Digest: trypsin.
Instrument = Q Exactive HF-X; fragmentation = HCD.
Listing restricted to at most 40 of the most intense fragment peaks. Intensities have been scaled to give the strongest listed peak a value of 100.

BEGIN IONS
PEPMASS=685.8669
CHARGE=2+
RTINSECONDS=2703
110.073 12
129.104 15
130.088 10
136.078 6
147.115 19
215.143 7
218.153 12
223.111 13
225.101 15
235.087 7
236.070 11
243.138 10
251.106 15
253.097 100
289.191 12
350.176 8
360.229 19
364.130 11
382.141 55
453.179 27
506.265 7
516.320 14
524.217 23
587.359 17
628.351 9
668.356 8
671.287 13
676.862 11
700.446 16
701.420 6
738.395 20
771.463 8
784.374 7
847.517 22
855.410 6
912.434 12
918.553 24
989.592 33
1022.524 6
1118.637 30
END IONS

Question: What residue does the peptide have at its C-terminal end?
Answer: Residue: lysine (K).

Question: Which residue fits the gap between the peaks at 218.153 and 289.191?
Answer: The difference is 71.038, which corresponds to alanine (A), residue mass 71.037.

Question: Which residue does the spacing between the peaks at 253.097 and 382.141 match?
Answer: With a residue mass of 129.043, glutamate (E) matches the gap of 129.044.

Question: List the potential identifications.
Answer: {"DHEAAFLAGVAAAK": "99%"}

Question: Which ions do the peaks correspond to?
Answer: {"Imm-H": 110.073, "y1-H2O": 129.104, "y1-NH3": 130.088, "y1": 147.115, "y2": 218.153, "a2": 225.101, "b2-H2O": 235.087, "b2": 253.097, "y3": 289.191, "y4": 360.229, "b3-H2O": 364.130, "b3": 382.141, "b4": 453.179, "y6": 516.320, "b5": 524.217, "y7": 587.359, "y13²⁺": 628.351, "b6": 671.287, "precursor-H2O²⁺": 676.862, "y8": 700.446, "b7": 784.374, "y9": 847.517, "b8": 855.410, "b9": 912.434, "y10": 918.553, "y11": 989.592, "y12": 1118.637}

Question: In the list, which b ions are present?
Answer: b2, b3, b4, b5, b6, b7, b8 and b9.

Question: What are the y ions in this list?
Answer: y1, y2, y3, y4, y6, y7, y8, y9, y10, y11, y12 and y13.